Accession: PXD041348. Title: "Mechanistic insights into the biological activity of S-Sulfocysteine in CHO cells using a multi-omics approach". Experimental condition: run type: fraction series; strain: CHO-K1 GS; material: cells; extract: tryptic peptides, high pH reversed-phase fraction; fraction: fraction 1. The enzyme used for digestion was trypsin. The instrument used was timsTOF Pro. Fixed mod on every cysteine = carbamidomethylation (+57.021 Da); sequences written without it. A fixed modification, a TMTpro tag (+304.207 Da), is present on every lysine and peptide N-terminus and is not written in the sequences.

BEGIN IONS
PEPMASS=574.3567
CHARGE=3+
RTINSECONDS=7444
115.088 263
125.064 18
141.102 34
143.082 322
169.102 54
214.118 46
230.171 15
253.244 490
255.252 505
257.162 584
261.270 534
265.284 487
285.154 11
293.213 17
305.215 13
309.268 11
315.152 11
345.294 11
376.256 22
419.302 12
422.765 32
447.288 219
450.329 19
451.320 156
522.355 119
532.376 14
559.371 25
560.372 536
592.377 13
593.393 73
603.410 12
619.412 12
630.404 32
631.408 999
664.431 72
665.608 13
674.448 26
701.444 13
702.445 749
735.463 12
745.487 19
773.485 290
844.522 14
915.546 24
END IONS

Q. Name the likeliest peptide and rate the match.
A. AAIAAAAAAAAAAK, confident

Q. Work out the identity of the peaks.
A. 631.408 b(4)+ | 702.445 b(5)+ | 560.372 b(3)+ | 143.082 int AA | 773.485 b(6)+ | 115.088 int AA-CO | 447.288 b(2)+ | 451.320 y(1)+ | 522.355 y(2)+ | 593.393 y(3)+ | 664.431 y(4)+ | 214.118 int AAA | 674.448 a(5)+ | 376.256 b(1)+ | 745.487 a(6)+ | 532.376 a(3)+ | 844.522 b(7)+ | 305.215 whole tag | 603.410 a(4)+ | 735.463 y(5)+ | 285.154 int AAAA

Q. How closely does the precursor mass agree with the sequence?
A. Referenced to the computed m/z of 574.3570, the error is -0.6 ppm.